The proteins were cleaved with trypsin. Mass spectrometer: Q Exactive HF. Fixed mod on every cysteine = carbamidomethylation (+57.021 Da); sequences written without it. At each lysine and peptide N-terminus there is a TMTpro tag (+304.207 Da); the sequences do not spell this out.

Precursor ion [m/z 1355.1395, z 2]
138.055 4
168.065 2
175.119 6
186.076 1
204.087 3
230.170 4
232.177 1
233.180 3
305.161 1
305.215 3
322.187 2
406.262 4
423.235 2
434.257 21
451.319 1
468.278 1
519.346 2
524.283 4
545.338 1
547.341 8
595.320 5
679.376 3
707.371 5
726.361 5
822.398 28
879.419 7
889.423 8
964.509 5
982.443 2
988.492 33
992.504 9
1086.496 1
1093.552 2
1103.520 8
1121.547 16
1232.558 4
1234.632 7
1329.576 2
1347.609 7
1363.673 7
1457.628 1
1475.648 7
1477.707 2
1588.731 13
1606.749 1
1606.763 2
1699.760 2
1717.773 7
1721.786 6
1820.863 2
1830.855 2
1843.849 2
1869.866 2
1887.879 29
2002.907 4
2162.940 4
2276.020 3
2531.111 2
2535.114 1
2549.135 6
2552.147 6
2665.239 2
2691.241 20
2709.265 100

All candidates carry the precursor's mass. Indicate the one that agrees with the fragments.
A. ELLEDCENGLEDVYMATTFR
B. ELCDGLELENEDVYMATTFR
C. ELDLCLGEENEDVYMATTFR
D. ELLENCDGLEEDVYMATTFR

Answer: B
Matched fragment ions of the b and y series: 19 for A, 31 for B, 22 for C and 19 for D.

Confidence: 0.99
Interpreted peaks: y1 at 175.119, y2-NH3 at 305.161, whole tag at 305.215, y2 at 322.187, a1 at 406.262, y3 at 423.235, b1 at 434.257, a2 at 519.346, y4 at 524.283, b2 at 547.341, y5 at 595.320, a3 at 679.376, b3 at 707.371, y6 at 726.361, b4 at 822.398, b5 at 879.419, y7 at 889.423, a6 at 964.509, y8 at 988.492, b6 at 992.504, y9-NH3 at 1086.496, a7 at 1093.552, y9 at 1103.520, b7 at 1121.547, y10 at 1232.558, b8 at 1234.632, y11-NH3 at 1329.576, b9 at 1363.673, y12-H2O at 1457.628, y12 at 1475.648, b10 at 1477.707, y13 at 1588.731, b11 at 1606.763, y14-H2O at 1699.760, y14 at 1717.773, b12 at 1721.786, b13 at 1820.863, y15 at 1830.855, y16-H2O at 1869.866, y16 at 1887.879, y17 at 2002.907, y18 at 2162.940, y19 at 2276.020, parent at 2709.265